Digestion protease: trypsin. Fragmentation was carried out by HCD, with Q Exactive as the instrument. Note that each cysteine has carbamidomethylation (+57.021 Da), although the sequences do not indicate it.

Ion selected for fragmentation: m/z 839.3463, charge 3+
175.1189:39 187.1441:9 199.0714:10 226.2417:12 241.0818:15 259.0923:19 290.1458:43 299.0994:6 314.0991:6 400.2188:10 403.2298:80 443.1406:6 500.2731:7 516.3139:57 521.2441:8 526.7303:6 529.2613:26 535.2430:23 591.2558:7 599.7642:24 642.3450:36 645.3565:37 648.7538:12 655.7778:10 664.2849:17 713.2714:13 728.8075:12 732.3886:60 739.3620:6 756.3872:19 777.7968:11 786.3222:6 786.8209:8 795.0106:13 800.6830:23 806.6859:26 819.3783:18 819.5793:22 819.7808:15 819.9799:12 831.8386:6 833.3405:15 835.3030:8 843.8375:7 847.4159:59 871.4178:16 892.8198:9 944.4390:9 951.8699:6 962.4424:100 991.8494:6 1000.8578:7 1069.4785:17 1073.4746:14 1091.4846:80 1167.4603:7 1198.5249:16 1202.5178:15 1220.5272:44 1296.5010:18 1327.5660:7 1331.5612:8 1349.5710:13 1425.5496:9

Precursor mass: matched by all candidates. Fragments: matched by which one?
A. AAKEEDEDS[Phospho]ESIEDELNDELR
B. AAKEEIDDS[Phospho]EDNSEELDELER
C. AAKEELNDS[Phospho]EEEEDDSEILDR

AAKEELNDS[Phospho]EEEEDDSEILDR, choice C.

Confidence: secure
Annotation: {"y1": 175.1189, "internal EE-H2O": 241.0818, "internal EE": 259.0923, "y2": 290.1458, "b4": 400.2188, "y3": 403.2298, "internal KEEL": 500.2731, "y4": 516.3139, "b5": 529.2613, "b10-H3PO4++": 535.2430, "b11-H3PO4++": 599.7642, "b6": 642.3450, "y5": 645.3565, "b11++": 648.7538, "b12-H3PO4++": 664.2849, "b12++": 713.2714, "b13-H3PO4++": 728.8075, "y6": 732.3886, "b7-NH3": 739.3620, "b7": 756.3872, "b13++": 777.7968, "b14-H3PO4++": 786.3222, "b14-H3PO4++ isotope": 786.8209, "prec-H3PO4+++": 806.6859, "y14-H3PO4++": 831.8386, "prec-H2O+++": 833.3405, "b14++": 835.3030, "b15-H3PO4++": 843.8375, "y7": 847.4159, "b8": 871.4178, "b15++": 892.8198, "y8-H2O": 944.4390, "b17-H3PO4++": 951.8699, "y8": 962.4424, "b17-H2O++": 991.8494, "b17++": 1000.8578, "b10-H3PO4": 1069.4785, "y9-H2O": 1073.4746, "y9": 1091.4846, "b10": 1167.4603, "b11-H3PO4": 1198.5249, "y10-H2O": 1202.5178, "y10": 1220.5272, "b11": 1296.5010, "b12-H3PO4": 1327.5660, "y11-H2O": 1331.5612, "y11": 1349.5710, "b12": 1425.5496}